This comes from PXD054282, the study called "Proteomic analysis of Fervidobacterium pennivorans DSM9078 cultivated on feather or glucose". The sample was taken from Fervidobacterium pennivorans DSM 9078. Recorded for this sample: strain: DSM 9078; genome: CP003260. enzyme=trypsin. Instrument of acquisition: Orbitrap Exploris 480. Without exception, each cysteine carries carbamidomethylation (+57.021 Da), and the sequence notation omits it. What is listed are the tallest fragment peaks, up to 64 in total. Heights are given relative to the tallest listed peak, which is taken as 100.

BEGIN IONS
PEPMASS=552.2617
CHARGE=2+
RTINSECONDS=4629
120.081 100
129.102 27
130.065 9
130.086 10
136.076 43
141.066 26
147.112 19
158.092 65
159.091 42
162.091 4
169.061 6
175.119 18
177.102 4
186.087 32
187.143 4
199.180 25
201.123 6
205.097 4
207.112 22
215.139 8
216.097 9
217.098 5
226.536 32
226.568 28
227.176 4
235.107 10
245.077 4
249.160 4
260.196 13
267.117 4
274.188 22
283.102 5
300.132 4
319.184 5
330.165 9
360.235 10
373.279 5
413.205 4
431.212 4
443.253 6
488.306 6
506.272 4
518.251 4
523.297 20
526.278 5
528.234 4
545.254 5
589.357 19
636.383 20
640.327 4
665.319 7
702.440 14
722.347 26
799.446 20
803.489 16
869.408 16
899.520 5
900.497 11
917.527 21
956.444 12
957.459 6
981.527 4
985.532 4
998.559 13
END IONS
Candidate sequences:
- FSFGFEDVR - 99%
Modified residues: none
Molecular formula: C52H70N12O15
Error: +0.4 ppm
From protein: Pilus retraction protein PilT (Ferpe_0773, H9UBJ7)
Protein positions: 71-79
Precursor neutral mass: 1102.509 Da
Peak identities: 120.081 imm. F, 158.092 y1-NH3, 175.119 y1, 207.112 a2, 217.098 b2-H2O, 235.107 b2, 274.188 y2, 518.251 y4, 665.319 y5, 722.347 y6, 869.408 y7, 956.444 y8